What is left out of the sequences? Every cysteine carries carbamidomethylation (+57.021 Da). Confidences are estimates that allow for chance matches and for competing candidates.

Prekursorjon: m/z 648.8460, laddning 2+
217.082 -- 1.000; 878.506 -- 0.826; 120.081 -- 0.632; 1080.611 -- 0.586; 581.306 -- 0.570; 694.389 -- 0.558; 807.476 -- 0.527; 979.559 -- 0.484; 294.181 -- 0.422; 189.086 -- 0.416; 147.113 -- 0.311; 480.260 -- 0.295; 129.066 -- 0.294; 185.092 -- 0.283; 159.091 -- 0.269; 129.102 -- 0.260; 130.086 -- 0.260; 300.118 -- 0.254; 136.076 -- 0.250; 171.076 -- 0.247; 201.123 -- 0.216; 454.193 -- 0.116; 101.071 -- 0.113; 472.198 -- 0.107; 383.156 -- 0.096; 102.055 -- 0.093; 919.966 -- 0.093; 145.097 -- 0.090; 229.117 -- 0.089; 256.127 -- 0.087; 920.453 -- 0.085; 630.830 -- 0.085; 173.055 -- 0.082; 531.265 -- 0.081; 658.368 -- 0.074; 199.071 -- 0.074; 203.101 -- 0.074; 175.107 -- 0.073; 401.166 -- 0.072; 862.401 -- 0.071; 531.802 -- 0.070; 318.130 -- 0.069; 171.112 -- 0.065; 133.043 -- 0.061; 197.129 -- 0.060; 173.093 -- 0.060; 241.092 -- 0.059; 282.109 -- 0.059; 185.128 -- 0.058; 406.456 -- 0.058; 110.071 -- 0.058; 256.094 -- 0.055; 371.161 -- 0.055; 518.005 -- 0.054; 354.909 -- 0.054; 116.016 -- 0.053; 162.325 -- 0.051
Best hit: TDTTALITWFK
Confidence: 99%
Molecular formula: C61H93N13O18
Calculated mass: 1295.6762 Da
Precursor mass error: +1.0 ppm
Explained intensity: 75%
Backbone bonds with an ion: 9 of 10
From protein: Tenascin (TNC, P24821)
Location: 815-825
Organism: Homo sapiens
Peak identities:
m/z 147.113: y1
m/z 294.181: y2
m/z 480.260: y3
m/z 581.306: y4
m/z 694.389: y5
m/z 807.476: y6
m/z 878.506: y7
m/z 979.559: y8
m/z 1080.611: y9
m/z 217.082: b2
m/z 318.130: b3
m/z 129.102: y1-H2O
m/z 130.086: y1-NH3
m/z 531.802: y9-H2O²⁺
m/z 199.071: b2-H2O
m/z 300.118: b3-H2O
m/z 401.166: b4-H2O
m/z 472.198: b5-H2O
m/z 189.086: a2
m/z 145.097: internal TA-CO
m/z 173.093: internal TA
m/z 175.107: internal TT-CO
m/z 185.092: internal TT-H2O
m/z 185.128: internal AL
m/z 203.101: internal TT
m/z 120.081: immonium F
m/z 159.091: immonium W

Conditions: The analysed material came from Homo sapiens. The sample: fraction: 06. MS/MS fragmentation: HCD.